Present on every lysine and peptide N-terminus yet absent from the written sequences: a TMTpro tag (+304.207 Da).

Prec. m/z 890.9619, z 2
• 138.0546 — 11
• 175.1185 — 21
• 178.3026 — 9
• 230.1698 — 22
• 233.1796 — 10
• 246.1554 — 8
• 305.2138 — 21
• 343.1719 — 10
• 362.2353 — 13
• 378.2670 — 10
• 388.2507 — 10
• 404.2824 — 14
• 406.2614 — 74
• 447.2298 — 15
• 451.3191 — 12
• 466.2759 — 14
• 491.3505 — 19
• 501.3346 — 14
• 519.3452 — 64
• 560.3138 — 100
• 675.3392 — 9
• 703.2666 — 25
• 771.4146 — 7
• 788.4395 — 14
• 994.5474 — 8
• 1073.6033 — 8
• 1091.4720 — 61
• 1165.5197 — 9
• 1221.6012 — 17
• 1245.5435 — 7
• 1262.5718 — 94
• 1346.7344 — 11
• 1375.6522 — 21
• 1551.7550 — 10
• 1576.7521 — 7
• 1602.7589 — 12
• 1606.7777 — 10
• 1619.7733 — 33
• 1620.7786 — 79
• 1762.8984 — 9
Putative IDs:
#1 TLPGW[Dioxidation]NTDISNAR	0.85
Modified residues: dioxidation on W5; Molecular formula: C70[13C]7H122N20[15N]2O26; Theoretical neutral mass: 1779.9076 Da; Matched intensity: 65%; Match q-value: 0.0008; Species: Mus musculus; Neutral mass: 1779.909 Da; Stretches of unproven order: G4-T7, S10-N11
Matched peaks:
m/z 175.12: y(1) +R
m/z 246.16: y(2) +A
m/z 447.23: y(4) +SN
m/z 560.31: y(5) +I
m/z 675.34: y(6) +D
m/z 1165.52: y(10)
m/z 1262.57: y(11) +P
m/z 1375.65: y(12) +L
m/z 406.26: b(1) +T
m/z 519.35: b(2) +L
m/z 1221.60: b(8)
m/z 343.17: y(3)-NH3
m/z 1091.47: y(9)-NH3
m/z 1245.54: y(11)-NH3
m/z 501.33: b(2)-H2O
m/z 378.27: a(1)
m/z 491.35: a(2)
m/z 703.27: int. PGW[Dioxidation]NTD
m/z 305.21: tag ion

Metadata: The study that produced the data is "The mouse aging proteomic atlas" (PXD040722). This sample is of Mus musculus origin. The sample: strain: C57BL/6J; genotype: wild type; mixed in run: ages 6, 15, 24 and 30 months. The digesting enzyme was trypsin. Instrument: Orbitrap Fusion Lumos.